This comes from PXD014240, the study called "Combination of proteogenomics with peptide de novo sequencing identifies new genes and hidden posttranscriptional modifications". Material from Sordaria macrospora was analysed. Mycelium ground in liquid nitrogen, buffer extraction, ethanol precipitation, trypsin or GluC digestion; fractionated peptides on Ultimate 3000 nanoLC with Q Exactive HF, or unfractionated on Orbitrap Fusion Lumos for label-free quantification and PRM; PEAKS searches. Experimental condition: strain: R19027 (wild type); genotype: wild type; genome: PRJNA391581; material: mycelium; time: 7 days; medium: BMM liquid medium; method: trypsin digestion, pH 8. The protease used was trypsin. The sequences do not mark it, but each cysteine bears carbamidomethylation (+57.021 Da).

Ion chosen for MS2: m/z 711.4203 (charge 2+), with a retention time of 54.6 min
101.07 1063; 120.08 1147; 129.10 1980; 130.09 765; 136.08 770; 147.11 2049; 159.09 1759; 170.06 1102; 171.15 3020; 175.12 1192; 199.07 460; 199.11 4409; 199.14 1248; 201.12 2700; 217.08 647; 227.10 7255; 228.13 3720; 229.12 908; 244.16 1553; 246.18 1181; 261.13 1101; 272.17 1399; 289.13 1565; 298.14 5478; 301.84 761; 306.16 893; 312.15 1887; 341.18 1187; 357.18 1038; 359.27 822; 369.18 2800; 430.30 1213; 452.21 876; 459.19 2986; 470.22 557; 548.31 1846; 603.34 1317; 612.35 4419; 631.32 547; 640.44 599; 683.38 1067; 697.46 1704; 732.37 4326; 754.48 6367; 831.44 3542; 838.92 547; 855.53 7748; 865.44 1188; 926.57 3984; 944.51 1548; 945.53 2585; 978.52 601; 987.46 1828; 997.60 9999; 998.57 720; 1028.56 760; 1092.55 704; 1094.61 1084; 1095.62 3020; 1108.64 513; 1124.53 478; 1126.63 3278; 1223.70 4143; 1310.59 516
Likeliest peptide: VVPEAATGGPIALVK
Reliability: high
PTMs: none; Molecular formula: C65H112N16O19; Monoisotopic mass: 1420.8290 Da; Share of listed intensity explained: 55%; Backbone bonds with an ion: 11 of 14; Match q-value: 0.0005; Source protein: dihydroxy-acid dehydratase (SMACR_02039, A0A8S8ZSF6); Organism: Sordaria macrospora; Peptide ends: one end was not made by the enzyme
Explained peaks: {"y1": 147.11, "y2": 246.18, "y3": 359.27, "y4": 430.30, "y6": 640.44, "y7": 697.46, "y8": 754.48, "y9": 855.53, "y10": 926.57, "y11": 997.60, "y13": 1223.70, "y13²⁺": 612.35, "b2": 199.14, "y1-H2O": 129.10, "y1-NH3": 130.09, "y12-H2O": 1108.64, "y13-H2O²⁺": 603.34, "a2": 171.15, "internal PE-CO": 199.11, "internal PE": 227.10, "internal PEA": 298.14, "internal PEAA": 369.18, "internal PEAAT": 470.22}